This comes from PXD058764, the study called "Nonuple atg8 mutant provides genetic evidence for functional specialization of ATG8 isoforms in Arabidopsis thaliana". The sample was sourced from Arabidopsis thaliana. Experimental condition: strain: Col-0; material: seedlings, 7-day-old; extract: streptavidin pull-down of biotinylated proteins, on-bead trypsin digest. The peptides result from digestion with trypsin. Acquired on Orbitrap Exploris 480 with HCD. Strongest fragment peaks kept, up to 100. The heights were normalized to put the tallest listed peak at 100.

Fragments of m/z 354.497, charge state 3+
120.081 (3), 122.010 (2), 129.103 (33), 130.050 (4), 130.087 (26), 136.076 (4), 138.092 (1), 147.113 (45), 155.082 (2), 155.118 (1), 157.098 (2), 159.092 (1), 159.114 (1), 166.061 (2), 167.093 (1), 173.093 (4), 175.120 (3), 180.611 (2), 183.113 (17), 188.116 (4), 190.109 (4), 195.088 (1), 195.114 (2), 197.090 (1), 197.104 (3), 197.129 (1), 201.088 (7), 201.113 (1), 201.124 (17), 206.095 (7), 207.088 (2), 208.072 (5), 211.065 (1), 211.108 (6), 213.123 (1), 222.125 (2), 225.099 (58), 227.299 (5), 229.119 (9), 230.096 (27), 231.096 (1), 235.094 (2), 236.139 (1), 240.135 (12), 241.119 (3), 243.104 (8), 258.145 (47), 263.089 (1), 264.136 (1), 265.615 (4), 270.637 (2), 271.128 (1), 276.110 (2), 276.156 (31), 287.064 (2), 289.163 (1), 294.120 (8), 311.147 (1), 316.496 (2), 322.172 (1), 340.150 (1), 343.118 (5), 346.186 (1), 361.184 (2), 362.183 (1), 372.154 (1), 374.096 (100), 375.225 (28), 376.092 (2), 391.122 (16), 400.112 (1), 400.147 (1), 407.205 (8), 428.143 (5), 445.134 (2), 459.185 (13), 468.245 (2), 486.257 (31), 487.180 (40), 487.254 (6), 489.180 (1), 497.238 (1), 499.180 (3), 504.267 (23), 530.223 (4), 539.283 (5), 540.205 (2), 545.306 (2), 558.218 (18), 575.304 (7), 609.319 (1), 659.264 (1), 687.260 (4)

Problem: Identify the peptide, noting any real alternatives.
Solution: SHC(mmts)IAEVEK (very strong, 99%)

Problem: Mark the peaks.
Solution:
129.103,y1-H2O
130.087,y1-NH3
147.113,y1
173.093,AE-CO internal
188.116,y3 2+
197.104,a2
201.088,AE internal
201.124,EV-CO internal
207.088,b2-H2O
211.108,EV-H2O internal
225.099,b2
229.119,EV internal
235.094,C(mmts)I-CO internal
258.145,y2-H2O
263.089,C(mmts)I internal
276.156,y2
287.064,HC(mmts) internal
374.096,b3
375.225,y3
400.147,HC(mmts)I internal
459.185,a4
486.257,y4-H2O
487.180,b4
504.267,y4
530.223,a5
540.205,b5-H2O
558.218,b5
575.304,y5
659.264,a6
687.260,b6